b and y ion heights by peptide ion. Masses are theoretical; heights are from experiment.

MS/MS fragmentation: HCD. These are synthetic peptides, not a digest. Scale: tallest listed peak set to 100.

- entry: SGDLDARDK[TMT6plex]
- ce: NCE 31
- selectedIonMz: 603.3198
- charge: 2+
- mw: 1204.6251
M/Z RA Ion
260.088 7 b(3)
359.724 100 y(4)^2
376.276 14 y(1)
417.238 6 y(5)^2
473.780 63 y(6)^2
488.199 2 b(5)
491.303 9 y(2)
531.293 3 y(7)^2
715.337 2 b(7)
830.364 9 b(8)
833.468 1 y(5)

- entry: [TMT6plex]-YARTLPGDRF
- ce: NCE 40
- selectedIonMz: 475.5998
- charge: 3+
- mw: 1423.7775
M/Z RA Ion
166.086 20 y(1)
296.148 18 y(5)^2
310.690 47 b(3)^2
322.187 67 y(2)
361.213 19 b(4)^2
393.234 38 b(1)
417.755 24 b(5)^2
437.214 4 y(3)
464.271 36 b(2)
466.282 5 b(6)^2
494.236 24 y(4)
494.793 19 b(7)^2
552.306 86 b(8)^2
591.289 100 y(5)
805.420 12 y(7)
834.503 2 b(5)

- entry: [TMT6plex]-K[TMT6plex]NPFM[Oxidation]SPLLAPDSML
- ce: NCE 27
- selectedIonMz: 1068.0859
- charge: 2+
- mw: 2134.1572
M/Z RA Ion
350.174 1 y(3)
562.254 44 y(5)
587.428 5 b(1)
633.291 19 y(6)
695.402 19 b(8)^2
701.471 7 b(2)
746.375 2 y(7)
751.944 54 b(9)^2
787.462 100 b(10)^2
835.989 1 b(11)^2
893.502 19 b(12)^2
937.018 13 b(13)^2
945.592 3 b(4)
956.512 6 y(9)
1002.539 13 b(14)^2
1043.544 1 y(10)
1092.628 4 b(5)
1179.660 5 b(6)
1389.797 4 b(8)
1434.701 1 y(13)
1502.880 8 b(9)
1573.918 13 b(10)

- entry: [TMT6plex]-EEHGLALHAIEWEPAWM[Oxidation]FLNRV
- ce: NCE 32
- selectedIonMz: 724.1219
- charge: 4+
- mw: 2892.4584
M/Z RA Ion
313.161 5 b(3)^2
341.672 6 b(4)^2
372.871 5 b(8)^3
388.230 20 y(3)
396.551 8 b(9)^3
398.214 6 y(6)^2
433.732 8 b(6)^2
477.259 15 b(11)^3
491.252 13 y(7)^2
501.314 17 y(4)
539.286 12 b(12)^3
558.804 30 b(8)^2
575.297 42 y(9)^2
582.300 10 b(13)^3
594.322 46 b(9)^2
614.651 7 b(14)^3
625.314 6 b(3)
648.383 49 y(5)
650.864 37 b(10)^2
715.385 100 b(11)^2
795.418 47 y(6)
808.425 38 b(12)^2
866.457 12 b(6)
872.946 88 b(13)^2
956.991 36 b(15)^2
979.541 12 b(7)
981.497 20 y(7)
1052.535 9 y(8)
1149.587 17 y(9)

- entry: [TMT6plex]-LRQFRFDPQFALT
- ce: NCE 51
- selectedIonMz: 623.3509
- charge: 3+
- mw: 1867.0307
M/Z RA Ion
120.066 32 y(1)
233.150 8 y(2)
250.181 11 b(2)^2
314.211 5 b(3)^2
343.254 20 b(1)
387.745 6 b(4)^2
465.795 26 b(5)^2
499.355 11 b(2)
539.330 18 b(6)^2
579.314 3 y(5)
596.843 100 b(7)^2
627.414 2 b(3)
645.369 11 b(8)^2
709.399 5 b(9)^2
774.482 6 b(4)